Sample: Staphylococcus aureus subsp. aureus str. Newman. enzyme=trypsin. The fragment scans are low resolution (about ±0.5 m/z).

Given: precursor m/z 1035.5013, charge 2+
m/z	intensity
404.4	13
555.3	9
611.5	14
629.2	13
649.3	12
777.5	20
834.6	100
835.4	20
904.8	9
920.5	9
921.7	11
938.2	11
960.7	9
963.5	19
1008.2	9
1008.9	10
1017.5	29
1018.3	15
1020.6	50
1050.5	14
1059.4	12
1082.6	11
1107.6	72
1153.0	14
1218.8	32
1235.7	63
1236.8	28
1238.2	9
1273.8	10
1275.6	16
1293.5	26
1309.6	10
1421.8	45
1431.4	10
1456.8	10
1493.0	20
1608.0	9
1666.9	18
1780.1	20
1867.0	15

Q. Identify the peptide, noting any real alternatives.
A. {"YVEADAWQSWGPYLLSGK": "high"}

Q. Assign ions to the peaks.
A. 404.4 [y4]; 777.5 [y7]; 834.6 [y8]; 1020.6 [y9]; 1107.6 [y10]; 1235.7 [y11]; 1421.8 [y12]; 1493.0 [y13]; 1608.0 [y14]; 904.8 [y16++]; 649.3 [b6]; 835.4 [b7]; 963.5 [b8]; 1050.5 [b9]; 1666.9 [b14]; 1780.1 [b15]; 1867.0 [b16]; 1275.6 [b11-H2O]; 1236.8 [y11 M+1]